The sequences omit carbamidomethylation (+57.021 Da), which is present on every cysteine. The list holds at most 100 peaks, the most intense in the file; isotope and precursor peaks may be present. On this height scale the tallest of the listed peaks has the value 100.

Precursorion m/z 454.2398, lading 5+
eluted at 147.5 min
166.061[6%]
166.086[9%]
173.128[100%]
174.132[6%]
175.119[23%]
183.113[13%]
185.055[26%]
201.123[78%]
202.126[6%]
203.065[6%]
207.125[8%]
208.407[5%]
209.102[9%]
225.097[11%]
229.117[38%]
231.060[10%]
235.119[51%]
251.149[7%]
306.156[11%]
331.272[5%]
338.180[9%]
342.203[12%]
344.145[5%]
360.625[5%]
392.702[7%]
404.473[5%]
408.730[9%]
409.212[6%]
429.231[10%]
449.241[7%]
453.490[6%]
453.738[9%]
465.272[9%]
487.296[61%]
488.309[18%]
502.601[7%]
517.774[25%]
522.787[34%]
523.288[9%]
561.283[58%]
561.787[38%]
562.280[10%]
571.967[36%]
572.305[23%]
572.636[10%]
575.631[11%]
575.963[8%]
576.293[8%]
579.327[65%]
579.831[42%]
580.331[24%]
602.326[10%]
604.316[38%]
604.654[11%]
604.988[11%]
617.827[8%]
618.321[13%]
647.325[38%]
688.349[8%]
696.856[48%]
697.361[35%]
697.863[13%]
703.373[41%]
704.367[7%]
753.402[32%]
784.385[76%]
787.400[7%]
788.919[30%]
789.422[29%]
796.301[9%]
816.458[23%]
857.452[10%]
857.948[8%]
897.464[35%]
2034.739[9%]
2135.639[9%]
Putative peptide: LDDLPHALSALSHLHACQLR 98%
Mods: only the fixed ones
Calculated mass: 2266.1641 Da
Intensity explained: 59%
Cleavages seen: 14 of 19
From protein: Hemoglobin subunit theta-1 (HBQ1, P09105)
Protein positions: 74-93
Taxon: Homo sapiens
Residues the ladder does not order: L1-D2, S9-A10, A16-L19
Fragment assignments: 175.119 -> y1, 201.123 -> a2, 202.126 -> a2 isotope, 203.065 -> int(DD-CO), 207.125 -> int(PH-CO), 209.102 -> int(HA), 225.097 -> int(SH), 229.117 -> b2, 231.060 -> int(DD), 235.119 -> int(PH), 251.149 -> int(HL), 306.156 -> int(PHA), 338.180 -> int(LSH), 344.145 -> b3, 392.702 -> y6^2+, 429.231 -> b8-H2O^2+, 449.241 -> y7^2+, 502.601 -> y13^3+, 517.774 -> y8^2+, 561.283 -> y9^2+, 561.787 -> y9^2+ isotope, 571.967 -> y15^3+, 572.305 -> y15^3+ isotope, 572.636 -> y15^3+ 2nd isotope, 604.316 -> y16^3+, 604.654 -> y16^3+ isotope, 604.988 -> y16^3+ 2nd isotope, 617.827 -> y10^2+, 647.325 -> y5, 688.349 -> y12-NH3^2+, 696.856 -> y12^2+, 697.361 -> y12^2+ isotope, 697.863 -> y12^2+ 2nd isotope, 753.402 -> y13^2+, 784.385 -> y6, 788.919 -> y14^2+, 789.422 -> y14^2+ isotope, 857.452 -> y15^2+, 857.948 -> y15^2+ isotope, 897.464 -> y7

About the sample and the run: Source organism: Homo sapiens. Sample conditions: strain: K562; treatment: none (nuclear proteome); extract: nuclear extract, FASP digest; method: label-free, SAX fractionation; fraction: SAX pH 5. The enzyme used for digestion was trypsin. Fragmented using HCD.